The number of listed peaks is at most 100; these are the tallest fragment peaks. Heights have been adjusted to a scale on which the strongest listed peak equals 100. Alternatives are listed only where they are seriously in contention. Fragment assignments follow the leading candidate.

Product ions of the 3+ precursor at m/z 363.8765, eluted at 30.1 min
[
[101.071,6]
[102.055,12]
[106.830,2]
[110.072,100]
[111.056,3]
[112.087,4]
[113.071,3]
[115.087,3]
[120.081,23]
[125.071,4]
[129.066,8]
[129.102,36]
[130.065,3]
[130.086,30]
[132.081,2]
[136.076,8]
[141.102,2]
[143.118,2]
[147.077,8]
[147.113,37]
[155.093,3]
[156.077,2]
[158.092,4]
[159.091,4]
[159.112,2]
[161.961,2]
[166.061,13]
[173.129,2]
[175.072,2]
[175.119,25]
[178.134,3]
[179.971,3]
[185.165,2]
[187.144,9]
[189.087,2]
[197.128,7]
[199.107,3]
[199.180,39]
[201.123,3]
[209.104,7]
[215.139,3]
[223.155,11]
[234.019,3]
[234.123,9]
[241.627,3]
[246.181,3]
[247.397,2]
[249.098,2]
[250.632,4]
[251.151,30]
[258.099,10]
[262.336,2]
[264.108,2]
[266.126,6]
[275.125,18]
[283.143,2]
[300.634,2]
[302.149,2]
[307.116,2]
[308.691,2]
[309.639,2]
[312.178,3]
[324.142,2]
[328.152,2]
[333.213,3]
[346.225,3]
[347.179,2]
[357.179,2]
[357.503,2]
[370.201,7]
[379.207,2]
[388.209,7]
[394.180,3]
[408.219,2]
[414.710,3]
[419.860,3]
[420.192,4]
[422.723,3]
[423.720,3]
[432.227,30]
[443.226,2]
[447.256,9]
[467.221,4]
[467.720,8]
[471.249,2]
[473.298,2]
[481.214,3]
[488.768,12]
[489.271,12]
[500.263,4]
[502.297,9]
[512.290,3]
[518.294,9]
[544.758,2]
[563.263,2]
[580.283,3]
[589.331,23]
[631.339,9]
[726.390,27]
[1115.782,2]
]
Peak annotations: y1+ +K 147.113, y2+ +V 246.181, y3+ +S 333.213, y4+ +N 447.256, y5+ +A 518.294, y6+ +A 589.331, y7+ +H 726.390, y8++ +H 432.227, y9++ +L 488.768, b4++ 251.151, b7++ +AAN 379.207, b8++ +S 422.723, y1-H2O+ 129.102, y1-NH3+ 130.086, b3-H2O+ 346.225, b7-H2O++ 370.201, a2+ 199.180, internal-HA 209.104, internal-HH 275.125, internal-LHH 388.209, internal-HAAN 394.180, imm. H 110.072, y9++ iso1 489.271
Possible identities:
- LLHHAANSVK	0.99
PTMs: none | Chemical formula: C48H80N16O13 | Calculated monoisotopic mass: 1088.6091 Da | Mass error: -1.3 ppm | From protein: Succinate-semialdehyde dehydrogenase, mitochondrial (ALDH5A1, P51649) | Location: 292-301 | Protein's organism: Homo sapiens | Neutral mass: 1088.608 Da | Order not fixed by the main ion series: none

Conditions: The origin of the sample is Homo sapiens. Conditions of this sample: method: Q Exactive, LC-MS/MS. MS2 fragmentation method: HCD.